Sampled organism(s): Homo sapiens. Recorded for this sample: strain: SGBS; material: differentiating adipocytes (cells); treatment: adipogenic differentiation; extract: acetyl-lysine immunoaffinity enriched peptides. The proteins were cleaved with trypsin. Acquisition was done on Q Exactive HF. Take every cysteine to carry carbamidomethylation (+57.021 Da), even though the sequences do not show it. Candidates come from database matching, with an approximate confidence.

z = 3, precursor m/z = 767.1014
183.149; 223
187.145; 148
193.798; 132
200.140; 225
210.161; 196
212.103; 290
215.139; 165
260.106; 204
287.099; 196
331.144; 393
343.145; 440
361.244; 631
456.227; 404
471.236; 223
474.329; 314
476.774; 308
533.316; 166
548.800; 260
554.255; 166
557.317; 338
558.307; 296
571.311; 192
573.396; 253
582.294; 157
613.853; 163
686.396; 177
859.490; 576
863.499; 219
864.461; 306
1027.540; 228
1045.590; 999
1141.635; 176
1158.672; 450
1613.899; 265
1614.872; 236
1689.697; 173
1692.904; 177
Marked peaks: [(361.24, "y3"), (474.33, "y4"), (573.40, "y5"), (859.49, "y8"), (1045.59, "y10"), (1158.67, "y11"), (1613.90, "y15"), (558.31, "b6"), (686.40, "b7"), (1141.64, "b11"), (571.31, "b11++"), (210.16, "b2-H2O"), (187.15, "int. IT-CO"), (200.14, "int. AK"), (212.10, "int. PN"), (215.14, "int. IT"), (260.11, "int. AGM"), (287.10, "int. NGD"), (331.14, "int. AGMA"), (343.15, "int. PNM"), (456.23, "int. PNMI"), (471.24, "int. KPNM")]
Suggested sequence: KVAGMAKPNMIISVNGDVITIK [0.90]
Chemical formula: C101H179N27O29S2 | Error: +0.9 ppm | Backbone bonds with an ion: 8 of 21 | Observed mass: 2298.282 Da